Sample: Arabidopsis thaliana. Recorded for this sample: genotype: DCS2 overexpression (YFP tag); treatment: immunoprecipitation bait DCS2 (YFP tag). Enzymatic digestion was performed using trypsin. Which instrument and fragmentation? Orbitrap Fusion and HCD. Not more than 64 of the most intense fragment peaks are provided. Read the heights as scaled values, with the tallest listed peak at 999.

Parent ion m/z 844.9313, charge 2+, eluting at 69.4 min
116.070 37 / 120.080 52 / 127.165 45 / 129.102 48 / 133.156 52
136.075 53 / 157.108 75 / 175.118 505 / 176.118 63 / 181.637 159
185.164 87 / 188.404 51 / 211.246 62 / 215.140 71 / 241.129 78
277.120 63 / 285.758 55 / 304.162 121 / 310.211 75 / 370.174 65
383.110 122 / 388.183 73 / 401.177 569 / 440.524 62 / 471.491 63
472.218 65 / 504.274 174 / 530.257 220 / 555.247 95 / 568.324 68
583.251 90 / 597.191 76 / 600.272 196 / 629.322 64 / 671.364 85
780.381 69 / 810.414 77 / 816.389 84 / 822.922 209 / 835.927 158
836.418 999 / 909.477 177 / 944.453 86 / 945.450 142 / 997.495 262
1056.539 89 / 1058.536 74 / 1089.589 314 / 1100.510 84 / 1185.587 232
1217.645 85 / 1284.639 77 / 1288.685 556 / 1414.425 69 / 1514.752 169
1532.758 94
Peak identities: y1 (175.118), y2 (304.162), y4 (504.274), y6 (780.381), y9 (1089.589), y10 (1217.645), y11 (1288.685), y13 (1532.758), b3 (401.177), b4 (472.218), b5 (600.272), b7 (810.414), b8 (909.477), b9 (1056.539), b10 (1185.587), b11 (1284.639), b13 (1514.752), y1-H2O (157.108), y3-NH3 (388.183), b5-NH3 (583.251), parent-H2O^2+ (835.927), parent-NH3^2+ (836.418), internal FE (277.120), internal PLV (310.211), imm(F) (120.080)
Best match: REDAQPLVFEVTER (99%)
Modified residues: none | Chemical formula: C73H117N21O25 | Monoisotopic mass: 1687.8529 Da | Backbone bonds with an ion: 11 of 13 | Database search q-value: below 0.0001 | Observed mass: 1687.848 Da | Residues whose order the peaks leave open: E2-D3, P6-L7